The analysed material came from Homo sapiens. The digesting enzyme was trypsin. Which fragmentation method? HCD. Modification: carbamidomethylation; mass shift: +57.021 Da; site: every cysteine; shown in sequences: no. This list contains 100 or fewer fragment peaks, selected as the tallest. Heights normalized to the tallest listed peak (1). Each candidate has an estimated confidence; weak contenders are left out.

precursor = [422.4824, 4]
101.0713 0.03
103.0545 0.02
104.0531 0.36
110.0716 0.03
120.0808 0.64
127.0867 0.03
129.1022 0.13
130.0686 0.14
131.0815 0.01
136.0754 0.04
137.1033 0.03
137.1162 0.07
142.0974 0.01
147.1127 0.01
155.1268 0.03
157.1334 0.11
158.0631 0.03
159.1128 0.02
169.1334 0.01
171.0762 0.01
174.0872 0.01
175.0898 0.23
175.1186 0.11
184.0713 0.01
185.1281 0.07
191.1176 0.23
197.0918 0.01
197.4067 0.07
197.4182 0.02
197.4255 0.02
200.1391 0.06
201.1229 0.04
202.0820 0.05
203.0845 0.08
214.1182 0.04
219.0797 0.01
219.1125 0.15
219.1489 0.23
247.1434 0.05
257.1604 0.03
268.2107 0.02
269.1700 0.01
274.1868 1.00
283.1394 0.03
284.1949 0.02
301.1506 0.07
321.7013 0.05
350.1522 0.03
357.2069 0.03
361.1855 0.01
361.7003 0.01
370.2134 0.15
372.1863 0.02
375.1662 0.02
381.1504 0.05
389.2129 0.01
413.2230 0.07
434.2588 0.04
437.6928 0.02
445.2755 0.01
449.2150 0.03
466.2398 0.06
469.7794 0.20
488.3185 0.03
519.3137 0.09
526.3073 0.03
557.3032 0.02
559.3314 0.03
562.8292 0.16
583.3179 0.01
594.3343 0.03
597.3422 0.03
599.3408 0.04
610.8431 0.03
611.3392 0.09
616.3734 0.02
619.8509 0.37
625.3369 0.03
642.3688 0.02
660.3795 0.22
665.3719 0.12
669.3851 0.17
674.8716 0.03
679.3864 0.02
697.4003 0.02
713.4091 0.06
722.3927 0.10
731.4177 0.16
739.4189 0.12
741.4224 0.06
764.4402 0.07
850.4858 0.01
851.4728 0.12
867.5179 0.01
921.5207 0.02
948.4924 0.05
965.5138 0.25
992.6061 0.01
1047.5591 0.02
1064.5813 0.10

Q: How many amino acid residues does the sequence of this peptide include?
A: Residue count: 15.

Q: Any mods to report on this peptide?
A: None to report.

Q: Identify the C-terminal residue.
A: Arginine, written R.

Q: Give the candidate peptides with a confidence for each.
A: MAFVNSVAKPPRDVR
Probability correct: 99%

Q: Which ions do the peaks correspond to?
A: y2 at 274.1868; imm(F) at 120.0808; y11^2 at 619.8509; imm(M) at 104.0531; int AF-28 at 191.1176; a2 at 175.0898; y12-18^2 at 660.3795; y8^2 at 469.7794; y12^2 at 669.3851; y10^2 at 562.8292; y6^2 at 370.2134; int AF at 219.1125; y6 at 739.4189; y1 at 175.1186; y6-17 at 722.3927; y11-17^2 at 611.3392; y9^2 at 519.3137; b2 at 203.0845; int VNS at 301.1506; int AK at 200.1391; b9-17^2 at 466.2398; int NS at 202.0820; y6^3 at 247.1434; b9 at 948.4924; y7^2 at 434.2588; int VN at 214.1182; y5-17 at 625.3369; b3 at 350.1522; int VNS-18 at 283.1394; y11-18^2 at 610.8431; y2-17 at 257.1604; y3-17 at 372.1863; y5 at 642.3688; y8-17 at 921.5207; y6-17^2 at 361.7003; int FVN at 361.1855; y7-17 at 850.4858; y3 at 389.2129; int NS-28 at 174.0872; y7 at 867.5179; int NS-18 at 184.0713

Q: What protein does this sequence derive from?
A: Elongin-A (ELOA, Q14241), residues 663 to 677.

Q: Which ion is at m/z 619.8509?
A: m/z 619.8509, ion y11^2, the last 11 residues (NSVAKPPRDVR), charge 2+.

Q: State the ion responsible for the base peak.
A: m/z 274.1868 is assigned as y2, that is, the last 2 residues (VR), charge 1+.